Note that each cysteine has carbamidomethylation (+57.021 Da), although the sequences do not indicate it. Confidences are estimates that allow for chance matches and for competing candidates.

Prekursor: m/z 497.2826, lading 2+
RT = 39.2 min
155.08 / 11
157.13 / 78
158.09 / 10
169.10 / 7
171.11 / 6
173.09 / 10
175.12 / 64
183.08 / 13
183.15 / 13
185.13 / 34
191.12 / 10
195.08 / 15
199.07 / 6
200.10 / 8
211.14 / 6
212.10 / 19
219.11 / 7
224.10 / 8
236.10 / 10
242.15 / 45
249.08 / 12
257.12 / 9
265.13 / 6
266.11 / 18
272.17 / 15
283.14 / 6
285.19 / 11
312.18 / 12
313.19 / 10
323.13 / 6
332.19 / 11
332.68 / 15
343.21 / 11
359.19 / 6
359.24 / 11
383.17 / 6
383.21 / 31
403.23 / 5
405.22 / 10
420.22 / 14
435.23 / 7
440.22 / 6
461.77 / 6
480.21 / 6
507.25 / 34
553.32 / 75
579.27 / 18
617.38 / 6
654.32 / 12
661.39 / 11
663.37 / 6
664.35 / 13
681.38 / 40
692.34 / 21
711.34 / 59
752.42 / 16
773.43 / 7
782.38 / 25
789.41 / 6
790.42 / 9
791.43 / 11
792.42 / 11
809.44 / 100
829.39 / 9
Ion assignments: 157.13 = a2; 158.09 = y1-NH3; 171.11 = int LG; 175.12 = y1; 185.13 = b2; 200.10 = int AQ; 242.15 = b3; 257.12 = int GAQ; 285.19 = a4; 312.18 = y2; 313.19 = b4; 332.68 = y6-NH3(2+); 383.21 = y3; 405.22 = y8(2+); 461.77 = y9(2+); 553.32 = y5; 664.35 = y6-NH3; 681.38 = y6; 752.42 = y7; 809.44 = y8
Top candidate: ALGAQGIAHR
How sure: 0.99
Other candidates: none in contention
Formula: C42H72N16O12
Mass error: -0.9 ppm
Explained intensity: 53%
Precursor neutral mass: 992.551 Da
Residues the ladder does not order: G6-I7

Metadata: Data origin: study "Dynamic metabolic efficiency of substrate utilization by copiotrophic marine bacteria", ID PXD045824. Species listed for the study: Alteromonas macleodii and Ruegeria pomeroyi DSS-3. Conditions of this sample: strain: DSS-3; material: cells; medium: acetate. The enzyme used for digestion was trypsin. Instrument: Orbitrap Fusion.